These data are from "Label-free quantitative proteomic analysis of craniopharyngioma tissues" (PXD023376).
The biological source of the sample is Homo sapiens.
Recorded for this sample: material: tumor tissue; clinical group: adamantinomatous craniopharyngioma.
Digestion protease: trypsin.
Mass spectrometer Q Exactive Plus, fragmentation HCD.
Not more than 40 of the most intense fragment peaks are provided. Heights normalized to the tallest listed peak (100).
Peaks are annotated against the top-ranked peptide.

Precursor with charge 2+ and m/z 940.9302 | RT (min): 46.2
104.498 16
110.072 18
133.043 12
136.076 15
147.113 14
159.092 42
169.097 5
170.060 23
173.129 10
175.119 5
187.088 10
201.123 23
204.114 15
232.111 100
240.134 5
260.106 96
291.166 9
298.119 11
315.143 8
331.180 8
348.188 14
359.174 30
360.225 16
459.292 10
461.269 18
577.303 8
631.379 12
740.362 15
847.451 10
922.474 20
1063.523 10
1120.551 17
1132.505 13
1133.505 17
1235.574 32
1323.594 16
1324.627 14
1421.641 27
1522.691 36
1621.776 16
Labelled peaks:
| m/z | ion |
|---|---|
| 147.113 | y1 +K |
| 360.225 | y3 +NV |
| 459.292 | y4 +V |
| 631.379 | y6 +AT |
| 847.451 | y8 +SE |
| 1063.523 | y10 +SE |
| 1120.551 | y11 +G |
| 1235.574 | y12 +D |
| 1421.641 | y14 +GE |
| 1522.691 | y15 +T |
| 1621.776 | y16 +V |
| 260.106 | b2 +C(cam)V |
| 359.174 | b3 +V |
| 133.043 | a1 |
| 232.111 | a2 |
| 331.180 | a3 |
| 173.129 | internal VT-CO |
| 201.123 | internal VT |
Best candidate: C(cam)VVTGEDGSESEATVNVK
Confidence: 0.99
Mods: carbamidomethylation on C1
Calculated monoisotopic mass: 1879.8469 Da
Cleavages seen: 11 of 17
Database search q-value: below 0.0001
Protein's organism: Homo sapiens
Precursor neutral mass: 1879.846 Da
Residues the ladder does not order: C1-V2, G5-E6, S9-E10, S11-E12, A13-T14, N16-V17